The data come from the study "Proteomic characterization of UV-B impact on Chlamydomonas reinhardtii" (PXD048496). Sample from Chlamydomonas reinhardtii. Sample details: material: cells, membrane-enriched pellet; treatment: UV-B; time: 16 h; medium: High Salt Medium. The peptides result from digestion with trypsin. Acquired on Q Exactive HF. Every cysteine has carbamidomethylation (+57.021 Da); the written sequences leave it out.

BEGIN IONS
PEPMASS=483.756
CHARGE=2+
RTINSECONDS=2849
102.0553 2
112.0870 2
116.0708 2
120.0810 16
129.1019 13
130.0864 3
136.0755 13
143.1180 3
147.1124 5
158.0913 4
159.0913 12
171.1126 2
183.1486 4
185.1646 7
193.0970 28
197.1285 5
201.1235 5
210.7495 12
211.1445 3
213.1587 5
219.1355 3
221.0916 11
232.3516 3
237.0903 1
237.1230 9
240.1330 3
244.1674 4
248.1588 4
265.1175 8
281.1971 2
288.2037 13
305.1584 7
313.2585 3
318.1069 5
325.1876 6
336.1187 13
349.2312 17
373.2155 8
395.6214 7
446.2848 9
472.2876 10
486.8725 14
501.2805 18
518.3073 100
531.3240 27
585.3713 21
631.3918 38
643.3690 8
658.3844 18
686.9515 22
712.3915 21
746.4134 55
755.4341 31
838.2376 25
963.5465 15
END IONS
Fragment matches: y4+ at 518.3073, y5+ +L at 631.3918, y6+ +D at 746.4134, b2+ +GY at 221.0916, b3+ +D at 336.1187, y1-NH3+ at 158.0913, y2-NH3+ at 305.1584, y4-NH3+ at 501.2805, b3-H2O+ at 318.1069, a2+ at 193.0970, internal-LP-CO at 183.1486, internal-PV at 197.1285, internal-LP at 211.1445, imm. R-NH3 at 112.0870, imm. F at 120.0810, imm. Y at 136.0755
Best candidate: GYDLPVFR, 90%
Modified residues: none
Molecular formula: C46H67N11O12
Calculated mass: 965.4971 Da
Matched intensity: 46%
Cleavages seen: 3 of 7
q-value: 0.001
Organism: Chlamydomonas reinhardtii
Neutral mass: 965.497 Da